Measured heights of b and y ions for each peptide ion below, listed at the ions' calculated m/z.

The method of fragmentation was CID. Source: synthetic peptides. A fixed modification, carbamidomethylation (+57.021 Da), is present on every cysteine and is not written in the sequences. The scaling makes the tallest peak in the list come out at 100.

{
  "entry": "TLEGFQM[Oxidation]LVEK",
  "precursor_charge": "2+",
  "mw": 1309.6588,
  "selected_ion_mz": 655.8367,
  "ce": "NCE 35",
  "ms2": {"215.139": [18, "b(2)"], "276.155": [16, "y(2)"], "318.175": [1, "y(5)++"], "344.182": [15, "b(3)"], "375.224": [15, "y(3)"], "382.205": [1, "y(6)++"], "401.203": [3, "b(4)"], "455.739": [1, "y(7)++"], "484.250": [1, "y(8)++"], "488.308": [11, "y(4)"], "548.771": [100, "y(9)++"], "605.313": [5, "y(10)++"], "635.343": [19, "y(5)"], "676.330": [4, "b(6)"], "763.402": [32, "y(6)"], "823.365": [5, "b(7)"], "910.470": [14, "y(7)"], "936.450": [15, "b(8)"], "967.492": [89, "y(8)"], "1035.518": [23, "b(9)"], "1096.534": [70, "y(9)"], "1164.561": [16, "b(10)"]}
}

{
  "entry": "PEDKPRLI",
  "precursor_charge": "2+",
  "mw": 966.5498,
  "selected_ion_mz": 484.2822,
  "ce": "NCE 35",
  "ms2": {"227.103": [42, "b(2)"], "245.186": [3, "y(2)"], "313.721": [4, "y(5)++"], "342.130": [54, "b(3)"], "362.193": [10, "b(6)++"], "371.235": [25, "y(6)++"], "401.287": [4, "y(3)"], "418.735": [21, "b(7)++"], "435.756": [16, "y(7)++"], "470.225": [22, "b(4)"], "498.340": [100, "y(4)"], "567.277": [1, "b(5)"], "626.435": [57, "y(5)"], "723.378": [3, "b(6)"], "741.462": [100, "y(6)"], "836.462": [1, "b(7)"], "870.504": [14, "y(7)"]}
}

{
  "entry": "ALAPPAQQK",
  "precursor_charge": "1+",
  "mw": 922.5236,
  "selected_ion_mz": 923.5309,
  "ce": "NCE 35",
  "ms2": {"275.171": [1, "y(2)"], "353.218": [1, "b(4)"], "403.230": [1, "y(3)"], "450.271": [1, "b(5)"], "474.267": [1, "y(4)"], "521.308": [1, "b(6)"], "571.320": [6, "y(5)"], "649.367": [8, "b(7)"], "668.373": [100, "y(6)"], "739.410": [19, "y(7)"], "777.425": [8, "b(8)"], "852.494": [1, "y(8)"]}
}

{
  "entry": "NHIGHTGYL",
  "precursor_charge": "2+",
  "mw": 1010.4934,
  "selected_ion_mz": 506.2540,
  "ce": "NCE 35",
  "ms2": {"252.109": [53, "b(2)"], "280.140": [1, "b(5)++"], "295.165": [20, "y(2)"], "324.161": [1, "y(6)++"], "330.664": [6, "b(6)++"], "352.187": [3, "y(3)"], "359.175": [26, "b(7)++"], "365.193": [31, "b(3)"], "422.215": [3, "b(4)"], "440.707": [100, "b(8)++"], "449.233": [21, "y(8)++"], "453.234": [16, "y(4)"], "559.274": [27, "b(5)"], "590.293": [4, "y(5)"], "647.315": [45, "y(6)"], "660.321": [10, "b(6)"], "717.343": [19, "b(7)"], "760.399": [64, "y(7)"], "880.406": [10, "b(8)"], "897.458": [1, "y(8)"]}
}

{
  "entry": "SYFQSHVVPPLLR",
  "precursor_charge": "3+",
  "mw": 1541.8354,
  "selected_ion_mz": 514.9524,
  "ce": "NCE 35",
  "ms2": {"175.119": [1, "y(1)"], "201.147": [1, "y(3)++"], "249.674": [1, "y(4)++"], "251.103": [17, "b(2)"], "288.203": [1, "y(2)"], "298.200": [54, "y(5)++"], "347.734": [1, "y(6)++"], "375.664": [1, "b(6)++"], "398.171": [2, "b(3)"], "401.287": [1, "y(3)"], "425.198": [12, "b(7)++"], "465.798": [14, "y(8)++"], "474.732": [77, "b(8)++"], "498.340": [14, "y(4)"], "509.314": [3, "y(9)++"], "523.259": [2, "b(9)++"], "526.230": [1, "b(4)"], "571.785": [1, "b(10)++"], "573.343": [6, "y(10)++"], "595.393": [87, "y(5)"], "613.262": [1, "b(5)"], "628.327": [1, "b(11)++"], "646.877": [100, "y(11)++"], "694.461": [3, "y(6)"], "728.409": [3, "y(12)++"], "750.321": [2, "b(6)"], "793.529": [1, "y(7)"], "849.389": [17, "b(7)"], "930.588": [1, "y(8)"], "948.457": [19, "b(8)"], "1017.620": [1, "y(9)"], "1045.510": [1, "b(9)"]}
}

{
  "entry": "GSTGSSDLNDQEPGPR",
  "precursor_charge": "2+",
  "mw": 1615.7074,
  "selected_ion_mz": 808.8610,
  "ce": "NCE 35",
  "ms2": {"272.172": [2, "y(2)"], "303.130": [1, "b(4)"], "329.193": [3, "y(3)"], "390.162": [1, "b(5)"], "426.246": [100, "y(4)"], "456.712": [1, "y(8)++"], "477.194": [1, "b(6)"], "513.254": [1, "y(9)++"], "555.289": [19, "y(5)"], "570.768": [1, "y(10)++"], "592.221": [3, "b(7)"], "614.284": [1, "y(11)++"], "657.800": [2, "y(12)++"], "683.347": [15, "y(6)"], "686.310": [9, "y(13)++"], "705.305": [7, "b(8)"], "736.834": [17, "y(14)++"], "780.350": [2, "y(15)++"], "798.374": [15, "y(7)"], "819.348": [2, "b(9)"], "912.417": [26, "y(8)"], "934.375": [10, "b(10)"], "1025.501": [15, "y(9)"], "1062.433": [7, "b(11)"], "1140.528": [13, "y(10)"], "1191.476": [40, "b(12)"], "1227.560": [12, "y(11)"], "1288.529": [1, "b(13)"], "1314.592": [4, "y(12)"], "1345.550": [2, "b(14)"], "1371.614": [2, "y(13)"], "1442.603": [1, "b(15)"], "1472.661": [1, "y(14)"]}
}